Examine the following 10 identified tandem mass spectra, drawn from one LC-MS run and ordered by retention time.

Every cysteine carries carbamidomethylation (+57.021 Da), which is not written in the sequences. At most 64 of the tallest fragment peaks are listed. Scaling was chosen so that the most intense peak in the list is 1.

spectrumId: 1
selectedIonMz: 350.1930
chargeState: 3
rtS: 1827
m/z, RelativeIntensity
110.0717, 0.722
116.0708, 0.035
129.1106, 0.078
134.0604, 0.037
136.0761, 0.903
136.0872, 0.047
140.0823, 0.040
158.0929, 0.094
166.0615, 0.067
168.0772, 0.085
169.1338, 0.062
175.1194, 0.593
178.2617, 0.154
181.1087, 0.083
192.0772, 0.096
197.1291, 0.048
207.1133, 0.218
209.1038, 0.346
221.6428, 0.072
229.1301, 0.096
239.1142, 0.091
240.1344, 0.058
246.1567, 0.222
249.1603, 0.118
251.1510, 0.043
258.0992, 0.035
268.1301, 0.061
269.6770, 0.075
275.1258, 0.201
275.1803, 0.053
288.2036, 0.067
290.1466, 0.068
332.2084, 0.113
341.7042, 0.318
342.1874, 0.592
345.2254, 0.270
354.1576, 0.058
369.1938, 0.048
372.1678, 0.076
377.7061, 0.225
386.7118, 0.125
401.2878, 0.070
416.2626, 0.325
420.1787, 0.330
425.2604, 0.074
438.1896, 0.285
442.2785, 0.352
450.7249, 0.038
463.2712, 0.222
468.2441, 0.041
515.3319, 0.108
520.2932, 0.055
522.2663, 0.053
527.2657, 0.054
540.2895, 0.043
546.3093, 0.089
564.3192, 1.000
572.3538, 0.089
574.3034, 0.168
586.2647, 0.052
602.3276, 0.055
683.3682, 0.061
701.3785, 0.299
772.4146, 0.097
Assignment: HHYPAPVAR with an M+1 precursor (very likely)
Theoretical neutral mass: 1046.5410 Da | Order taken from the database: P4-A5
Interpreted peaks:
110.07  H immonium
136.08  Y immonium
158.09  y1-NH3
175.12  y1
221.64  y4 2+
229.13  y2-NH3
246.16  y2
275.13  b2
345.23  y3
420.18  b3-H2O
438.19  b3
442.28  y4

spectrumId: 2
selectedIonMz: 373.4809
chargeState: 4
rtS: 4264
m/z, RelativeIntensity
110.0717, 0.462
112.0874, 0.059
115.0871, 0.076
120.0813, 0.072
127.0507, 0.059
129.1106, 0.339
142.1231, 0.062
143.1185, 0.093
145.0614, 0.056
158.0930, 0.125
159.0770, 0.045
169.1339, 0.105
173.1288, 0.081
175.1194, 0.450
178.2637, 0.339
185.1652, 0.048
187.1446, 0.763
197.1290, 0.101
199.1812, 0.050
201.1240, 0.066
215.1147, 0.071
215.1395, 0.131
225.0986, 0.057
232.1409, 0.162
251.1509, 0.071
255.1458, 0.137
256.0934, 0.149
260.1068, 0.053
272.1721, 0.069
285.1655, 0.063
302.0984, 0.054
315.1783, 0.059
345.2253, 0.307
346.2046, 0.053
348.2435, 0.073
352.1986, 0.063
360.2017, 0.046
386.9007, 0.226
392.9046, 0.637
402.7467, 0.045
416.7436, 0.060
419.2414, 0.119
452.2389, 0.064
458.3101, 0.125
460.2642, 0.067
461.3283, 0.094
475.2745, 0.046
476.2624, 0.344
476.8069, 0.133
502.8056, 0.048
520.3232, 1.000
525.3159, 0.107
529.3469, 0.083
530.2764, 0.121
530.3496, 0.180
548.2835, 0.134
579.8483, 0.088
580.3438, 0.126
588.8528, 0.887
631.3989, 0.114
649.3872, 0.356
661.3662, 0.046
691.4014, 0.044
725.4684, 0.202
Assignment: VTIHSARPGLIIGR with an M+1 precursor (near certain)
Theoretical neutral mass: 1488.8889 Da | Order taken from the database: V1-T2, A6-R7, P8-G9
Interpreted peaks:
110.07  H immonium
112.09  R-NH3 immonium
158.09  y1-NH3
159.08  internal-SA
173.13  a2
175.12  y1
187.14  internal-TI-CO
197.13  internal-TI-H2O
201.12  b2
215.11  y2-NH3
215.14  internal-TI
225.10  internal-HS
232.14  y2
251.15  internal-IH
315.18  internal-SAR
345.23  y3
352.20  internal-TIH
392.90  y11 3+
452.24  internal-HSAR
458.31  y4
460.26  b9 2+
476.81  y9 2+
520.32  y10 2+
579.85  y11-H2O 2+
580.34  y11-NH3 2+
588.85  y11 2+
649.39  b13-H2O 2+
725.47  y7

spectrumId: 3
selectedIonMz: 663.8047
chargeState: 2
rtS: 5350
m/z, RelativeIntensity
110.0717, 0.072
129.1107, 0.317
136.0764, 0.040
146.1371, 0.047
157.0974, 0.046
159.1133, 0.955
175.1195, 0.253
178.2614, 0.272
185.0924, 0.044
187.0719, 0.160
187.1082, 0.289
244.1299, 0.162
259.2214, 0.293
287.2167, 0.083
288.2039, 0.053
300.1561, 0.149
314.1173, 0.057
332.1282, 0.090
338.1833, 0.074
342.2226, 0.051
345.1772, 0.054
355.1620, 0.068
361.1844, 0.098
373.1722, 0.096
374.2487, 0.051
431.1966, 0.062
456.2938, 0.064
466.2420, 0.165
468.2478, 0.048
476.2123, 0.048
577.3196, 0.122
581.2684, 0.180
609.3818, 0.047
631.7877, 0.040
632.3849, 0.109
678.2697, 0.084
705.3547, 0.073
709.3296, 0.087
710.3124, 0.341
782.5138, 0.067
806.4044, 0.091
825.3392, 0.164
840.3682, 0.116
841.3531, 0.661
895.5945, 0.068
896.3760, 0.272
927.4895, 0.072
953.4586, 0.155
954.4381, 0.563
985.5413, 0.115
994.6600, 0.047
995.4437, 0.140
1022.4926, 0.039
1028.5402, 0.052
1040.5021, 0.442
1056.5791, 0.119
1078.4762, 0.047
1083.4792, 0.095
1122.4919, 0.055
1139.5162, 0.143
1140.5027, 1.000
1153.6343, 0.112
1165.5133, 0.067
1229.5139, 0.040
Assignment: SVGELMEN(deam)QYR (very likely)
Theoretical neutral mass: 1325.5922 Da | Order taken from the database: S1-V2
Interpreted peaks:
136.08  Y immonium
157.10  internal-VG
159.11  a2
175.12  y1
187.07  internal-GE
187.11  b2
244.13  b3
300.16  internal-GEL
338.18  y2
345.18  a4
355.16  b4-H2O
373.17  b4
431.20  internal-GELM
466.24  y3
468.25  b5-H2O
581.27  y4
710.31  y5
841.35  y6
954.44  y7
1083.48  y8
1122.49  y9-H2O
1140.50  y9

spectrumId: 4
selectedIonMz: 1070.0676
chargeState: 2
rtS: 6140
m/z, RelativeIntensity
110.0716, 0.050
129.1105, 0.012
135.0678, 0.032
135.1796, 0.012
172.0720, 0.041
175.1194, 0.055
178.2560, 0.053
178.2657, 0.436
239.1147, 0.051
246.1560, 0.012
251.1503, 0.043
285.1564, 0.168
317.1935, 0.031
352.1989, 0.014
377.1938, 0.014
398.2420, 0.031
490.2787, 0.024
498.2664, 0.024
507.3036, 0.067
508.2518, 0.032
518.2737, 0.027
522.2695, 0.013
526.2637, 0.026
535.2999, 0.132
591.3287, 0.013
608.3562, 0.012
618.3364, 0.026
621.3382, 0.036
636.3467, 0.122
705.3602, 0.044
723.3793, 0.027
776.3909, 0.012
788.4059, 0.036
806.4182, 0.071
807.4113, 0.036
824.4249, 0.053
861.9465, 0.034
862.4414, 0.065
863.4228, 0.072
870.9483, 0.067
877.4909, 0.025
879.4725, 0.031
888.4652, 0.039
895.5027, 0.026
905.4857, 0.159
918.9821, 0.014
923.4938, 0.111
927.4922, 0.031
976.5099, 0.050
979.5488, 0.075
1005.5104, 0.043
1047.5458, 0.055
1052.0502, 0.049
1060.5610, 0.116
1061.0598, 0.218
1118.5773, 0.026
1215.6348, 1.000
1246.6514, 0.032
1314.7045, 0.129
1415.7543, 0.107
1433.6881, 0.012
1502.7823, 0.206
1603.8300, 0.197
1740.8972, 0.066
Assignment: NGILHTSTVPAAISATTGEAAR with an M+1 precursor (near certain)
Theoretical neutral mass: 2137.1127 Da | Order taken from the database: N1-G2, T16-E19
Interpreted peaks:
110.07  H immonium
172.07  b2
175.12  y1
239.11  internal-HT
246.16  y2
251.15  internal-LH
285.16  b3
317.19  y3
352.20  internal-LHT
398.24  b4
507.30  a5
518.27  b5-NH3
535.30  b5
608.36  a6
618.34  b6-H2O
636.35  b6
705.36  y7
723.38  b7
776.39  y8
806.42  b8-H2O
824.42  b8
861.95  y18-H2O 2+
862.44  y18-NH3 2+
863.42  y9
870.95  y18 2+
895.50  a9
905.49  b9-H2O
918.98  y19-NH3 2+
923.49  b9
927.49  y19 2+
976.51  y10
1047.55  y11
1060.56  precursor-H2O 2+
1061.06  precursor-NH3 2+
1118.58  y12
1215.63  y13
1314.70  y14
1415.75  y15
1502.78  y16
1603.83  y17
1740.90  y18

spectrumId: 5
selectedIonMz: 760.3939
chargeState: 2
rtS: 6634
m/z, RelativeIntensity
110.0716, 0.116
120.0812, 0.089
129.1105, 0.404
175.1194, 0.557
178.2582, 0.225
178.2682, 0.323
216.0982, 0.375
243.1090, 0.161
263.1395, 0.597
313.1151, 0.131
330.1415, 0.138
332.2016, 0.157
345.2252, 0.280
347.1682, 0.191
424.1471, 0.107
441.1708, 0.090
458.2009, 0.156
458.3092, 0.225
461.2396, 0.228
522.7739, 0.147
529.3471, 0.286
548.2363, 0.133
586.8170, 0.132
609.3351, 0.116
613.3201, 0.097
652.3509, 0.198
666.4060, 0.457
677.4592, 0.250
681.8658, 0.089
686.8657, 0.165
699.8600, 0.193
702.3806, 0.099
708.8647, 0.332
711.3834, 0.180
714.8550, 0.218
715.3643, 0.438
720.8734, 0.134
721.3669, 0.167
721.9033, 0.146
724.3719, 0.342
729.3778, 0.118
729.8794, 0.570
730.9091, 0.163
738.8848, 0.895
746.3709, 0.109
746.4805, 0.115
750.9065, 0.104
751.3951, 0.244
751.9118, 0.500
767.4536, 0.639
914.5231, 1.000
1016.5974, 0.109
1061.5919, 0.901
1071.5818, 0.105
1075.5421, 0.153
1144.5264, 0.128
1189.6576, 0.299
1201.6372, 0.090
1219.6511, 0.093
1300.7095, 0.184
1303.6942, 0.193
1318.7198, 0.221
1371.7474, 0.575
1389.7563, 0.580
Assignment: TNNQFFTHALGLR with an M+1 precursor (near certain)
Theoretical neutral mass: 1517.7739 Da | Order taken from the database: T1-N2, G11-L12
Interpreted peaks:
110.07  H immonium
120.08  F immonium
175.12  y1
216.10  b2
313.12  b3-NH3
330.14  b3
345.23  y3
441.17  b4-NH3
458.20  b4
458.31  y4
529.35  y5
586.82  y10-NH3 2+
652.35  y11 2+
666.41  y6
767.45  y7
914.52  y8
1061.59  y9
1189.66  y10
1303.69  y11

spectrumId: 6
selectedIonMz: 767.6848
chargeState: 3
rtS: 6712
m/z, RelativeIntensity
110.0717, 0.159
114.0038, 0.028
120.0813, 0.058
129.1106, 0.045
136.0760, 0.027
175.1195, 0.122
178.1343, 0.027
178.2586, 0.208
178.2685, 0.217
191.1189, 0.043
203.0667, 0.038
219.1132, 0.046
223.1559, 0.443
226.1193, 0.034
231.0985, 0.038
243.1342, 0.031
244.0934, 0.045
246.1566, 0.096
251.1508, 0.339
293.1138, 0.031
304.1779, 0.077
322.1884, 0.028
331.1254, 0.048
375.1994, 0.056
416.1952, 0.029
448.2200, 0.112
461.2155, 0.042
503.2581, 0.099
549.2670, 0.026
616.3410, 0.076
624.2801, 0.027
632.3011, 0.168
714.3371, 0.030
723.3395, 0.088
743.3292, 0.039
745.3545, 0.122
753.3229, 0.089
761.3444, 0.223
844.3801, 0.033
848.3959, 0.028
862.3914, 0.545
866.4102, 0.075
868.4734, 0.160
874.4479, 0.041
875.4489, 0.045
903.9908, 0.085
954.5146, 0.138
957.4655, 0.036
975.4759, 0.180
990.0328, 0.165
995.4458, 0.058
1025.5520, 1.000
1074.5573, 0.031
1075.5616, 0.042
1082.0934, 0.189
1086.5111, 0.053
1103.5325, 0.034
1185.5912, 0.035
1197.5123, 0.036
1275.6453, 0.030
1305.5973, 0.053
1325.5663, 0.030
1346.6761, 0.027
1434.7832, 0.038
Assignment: FAGGQYEIESDQLTEEQEAR with an M+1 precursor (near certain)
Theoretical neutral mass: 2299.0240 Da | Order taken from the database: F1-A2, G3-Q5, S10-D11
Interpreted peaks:
120.08  F immonium
136.08  Y immonium
175.12  y1
191.12  a2
219.11  b2
246.16  y2
331.13  internal-SDQ
375.20  y3
461.22  b5
503.26  y4
624.28  b6
632.30  y5
743.33  y6-H2O
753.32  b7
761.34  y6
844.38  y7-H2O
848.40  b8-H2O
862.39  y7
866.41  b8
957.47  y8-H2O
975.48  y8
995.45  b9
1086.51  y9-NH3
1103.53  y9
1197.51  b11
1305.60  y11
1325.57  b12

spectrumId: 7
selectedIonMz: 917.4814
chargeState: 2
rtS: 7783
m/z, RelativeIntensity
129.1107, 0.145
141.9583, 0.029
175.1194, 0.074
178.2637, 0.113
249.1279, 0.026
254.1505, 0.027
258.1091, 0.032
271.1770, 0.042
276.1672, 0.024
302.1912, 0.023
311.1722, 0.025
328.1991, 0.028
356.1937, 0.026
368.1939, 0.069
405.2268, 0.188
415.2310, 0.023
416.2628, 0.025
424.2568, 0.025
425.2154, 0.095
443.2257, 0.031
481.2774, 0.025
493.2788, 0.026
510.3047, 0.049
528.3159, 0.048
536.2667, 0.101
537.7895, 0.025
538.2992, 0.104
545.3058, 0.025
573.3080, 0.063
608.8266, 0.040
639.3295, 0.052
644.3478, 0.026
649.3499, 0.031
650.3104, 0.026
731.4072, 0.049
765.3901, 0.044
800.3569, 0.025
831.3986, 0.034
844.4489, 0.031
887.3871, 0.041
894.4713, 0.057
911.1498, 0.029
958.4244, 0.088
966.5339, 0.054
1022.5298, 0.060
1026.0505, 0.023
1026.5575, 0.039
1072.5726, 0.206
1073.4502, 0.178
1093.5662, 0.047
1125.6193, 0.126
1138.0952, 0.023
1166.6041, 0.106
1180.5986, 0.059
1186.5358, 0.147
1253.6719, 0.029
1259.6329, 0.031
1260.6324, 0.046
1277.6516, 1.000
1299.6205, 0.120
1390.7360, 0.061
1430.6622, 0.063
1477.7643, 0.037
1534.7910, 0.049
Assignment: AGGLGSLPSAQYSVEQLR with an M+1 precursor (near certain)
Theoretical neutral mass: 1831.9428 Da | Order taken from the database: A1-L4, S13-V14, Q16-L17
Interpreted peaks:
175.12  y1
258.11  internal-EQ
271.18  y2-NH3
328.20  a5
356.19  b5
415.23  a6
416.26  y3
425.22  b6-H2O
443.23  b6
538.30  b7-H2O
545.31  y4
639.33  y11 2+
731.41  y6
894.47  y7
1022.53  y8
1093.57  y9
1180.60  y10
1259.63  y11-H2O
1260.63  y11-NH3
1277.65  y11
1390.74  y12
1477.76  y13
1534.79  y14

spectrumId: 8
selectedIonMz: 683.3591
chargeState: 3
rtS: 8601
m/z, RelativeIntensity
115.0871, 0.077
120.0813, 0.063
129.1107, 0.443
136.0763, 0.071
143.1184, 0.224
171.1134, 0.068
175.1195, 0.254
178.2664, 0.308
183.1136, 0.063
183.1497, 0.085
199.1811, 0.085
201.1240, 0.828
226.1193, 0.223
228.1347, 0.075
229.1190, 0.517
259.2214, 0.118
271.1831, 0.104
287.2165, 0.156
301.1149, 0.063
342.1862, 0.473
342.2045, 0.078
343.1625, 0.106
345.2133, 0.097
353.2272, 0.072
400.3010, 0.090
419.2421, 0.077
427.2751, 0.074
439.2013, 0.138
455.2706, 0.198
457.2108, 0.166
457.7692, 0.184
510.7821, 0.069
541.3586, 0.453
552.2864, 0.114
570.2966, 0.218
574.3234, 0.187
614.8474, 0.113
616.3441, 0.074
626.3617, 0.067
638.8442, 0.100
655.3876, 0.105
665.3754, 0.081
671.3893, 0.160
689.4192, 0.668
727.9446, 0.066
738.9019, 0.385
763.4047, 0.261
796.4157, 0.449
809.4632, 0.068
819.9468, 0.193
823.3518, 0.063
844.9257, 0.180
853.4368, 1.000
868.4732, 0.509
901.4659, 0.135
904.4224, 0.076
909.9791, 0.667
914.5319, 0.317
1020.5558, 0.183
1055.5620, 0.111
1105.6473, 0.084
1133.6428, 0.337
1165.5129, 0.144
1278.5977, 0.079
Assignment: DLLNDLSEGLSHPDPIRR with an M+1 precursor (very likely)
Theoretical neutral mass: 2046.0494 Da | Order taken from the database: D1-L2, L6-S7, G9-D14, P15-R17
Interpreted peaks:
143.12  internal-GL-CO
171.11  internal-GL
175.12  y1
201.12  a2
228.13  internal-LN
229.12  b2
271.18  y4 2+
342.20  b3
343.16  internal-LND
427.28  y3-NH3
541.36  y4
574.32  y10 2+
638.84  y11 2+
738.90  y13 2+
796.42  y14 2+
844.93  y15-NH3 2+
853.44  y15 2+
901.47  y16-NH3 2+
909.98  y16 2+

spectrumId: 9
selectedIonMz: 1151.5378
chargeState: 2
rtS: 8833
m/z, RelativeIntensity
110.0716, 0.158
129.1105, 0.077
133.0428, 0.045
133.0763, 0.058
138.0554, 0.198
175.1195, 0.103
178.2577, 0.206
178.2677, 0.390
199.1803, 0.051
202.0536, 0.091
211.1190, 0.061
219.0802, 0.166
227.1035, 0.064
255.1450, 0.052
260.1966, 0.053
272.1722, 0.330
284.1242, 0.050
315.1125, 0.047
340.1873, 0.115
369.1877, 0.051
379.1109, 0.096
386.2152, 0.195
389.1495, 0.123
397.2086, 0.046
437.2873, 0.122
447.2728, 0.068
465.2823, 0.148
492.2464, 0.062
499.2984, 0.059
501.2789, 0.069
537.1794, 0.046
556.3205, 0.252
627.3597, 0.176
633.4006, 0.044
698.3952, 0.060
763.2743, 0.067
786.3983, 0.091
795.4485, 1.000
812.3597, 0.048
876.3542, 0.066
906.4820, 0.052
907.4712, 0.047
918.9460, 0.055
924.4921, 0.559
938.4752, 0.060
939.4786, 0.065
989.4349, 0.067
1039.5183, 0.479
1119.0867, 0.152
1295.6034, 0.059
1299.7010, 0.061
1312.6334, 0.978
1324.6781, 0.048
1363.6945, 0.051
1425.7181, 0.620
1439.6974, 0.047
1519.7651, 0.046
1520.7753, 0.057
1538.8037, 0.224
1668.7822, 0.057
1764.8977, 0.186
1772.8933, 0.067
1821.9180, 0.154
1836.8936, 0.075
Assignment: AM(ox)CTGPELLCLDEPAAGLNPR with an M+1 precursor (near certain)
Theoretical neutral mass: 2300.0599 Da | Order taken from the database: A1-M2, P6-E7, C10-L11
Interpreted peaks:
133.04  C(cam) immonium
175.12  y1
219.08  b2
227.10  internal-PE
255.15  y2-NH3
272.17  y2
284.12  internal-GPE
315.11  b3-CH4SO
340.19  internal-PEL
369.19  y3-NH3
379.11  b3
386.22  y3
389.15  internal-CLD
397.21  internal-GPEL
499.30  y4
537.18  b5
556.32  y5
627.36  y6
698.40  y7
763.27  b7
795.45  y8
812.36  b8-CH4SO
876.35  b8
906.48  y9-H2O
907.47  y9-NH3
924.49  y9
1039.52  y10
1295.60  y12-NH3
1312.63  y12
1425.72  y13
1538.80  y14
1764.90  y16
1821.92  y17

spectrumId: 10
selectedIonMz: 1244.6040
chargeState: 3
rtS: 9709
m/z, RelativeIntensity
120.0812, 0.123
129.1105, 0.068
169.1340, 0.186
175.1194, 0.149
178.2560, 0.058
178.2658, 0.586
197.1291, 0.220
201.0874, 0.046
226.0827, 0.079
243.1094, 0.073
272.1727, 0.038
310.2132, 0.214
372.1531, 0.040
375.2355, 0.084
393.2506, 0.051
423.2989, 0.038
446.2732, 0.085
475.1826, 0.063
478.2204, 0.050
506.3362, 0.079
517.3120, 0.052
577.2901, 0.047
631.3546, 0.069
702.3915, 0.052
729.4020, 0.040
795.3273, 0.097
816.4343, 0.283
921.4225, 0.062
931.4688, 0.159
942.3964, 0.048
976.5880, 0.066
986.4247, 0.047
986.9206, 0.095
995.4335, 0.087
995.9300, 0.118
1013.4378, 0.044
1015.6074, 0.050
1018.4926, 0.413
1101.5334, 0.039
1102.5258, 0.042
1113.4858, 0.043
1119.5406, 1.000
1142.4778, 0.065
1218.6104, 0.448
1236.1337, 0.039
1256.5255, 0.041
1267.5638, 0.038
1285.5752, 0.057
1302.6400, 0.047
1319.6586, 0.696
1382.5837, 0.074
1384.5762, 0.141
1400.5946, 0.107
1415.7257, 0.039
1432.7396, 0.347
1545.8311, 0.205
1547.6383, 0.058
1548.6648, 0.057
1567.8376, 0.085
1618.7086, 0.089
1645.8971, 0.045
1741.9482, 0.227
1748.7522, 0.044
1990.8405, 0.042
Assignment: EESFLPHGTDTADFAENQPVLLTVTSDNANAATVR with an M+1 precursor (very likely)
Theoretical neutral mass: 3729.7758 Da | Order taken from the database: E1-D10, T11-A12, F14-A15, E16-Q18, P19-V20, T33-V34
Interpreted peaks:
120.08  F immonium
169.13  internal-PV-CO
175.12  y1
197.13  internal-PV
201.09  internal-AE
243.11  internal-NQ
310.21  internal-PVL
372.15  internal-ENQ
375.24  y3
423.30  internal-PVLL
446.27  y4
475.18  b4-H2O
517.31  y5
631.35  y6
702.39  y7
816.43  y8
931.47  y9
986.42  b18-H2O 2+
986.92  b18-NH3 2+
995.43  b18 2+
995.93  b18 2+ isotope
1018.49  y10
1101.53  y11-H2O
1113.49  b10
1119.54  y11
1218.61  y12
1267.56  b12-H2O
1285.58  b12
1302.64  y13-NH3
1319.66  y13
1382.58  b13-H2O
1400.59  b13
1415.73  y14-NH3
1432.74  y14
1545.83  y15
1618.71  b15
1741.95  y17

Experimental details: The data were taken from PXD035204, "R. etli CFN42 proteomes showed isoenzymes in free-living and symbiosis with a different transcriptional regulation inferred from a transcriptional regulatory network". The sample originates from Rhizobium etli CFN 42. Sample conditions: strain: CFN42; material: free-living cells; setting: free-living culture; time: 6 h growth; medium: minimal medium with ammonium chloride and succinate. Enzymatic digestion was performed using trypsin. Recorded with HCD fragmentation (instrument: LTQ).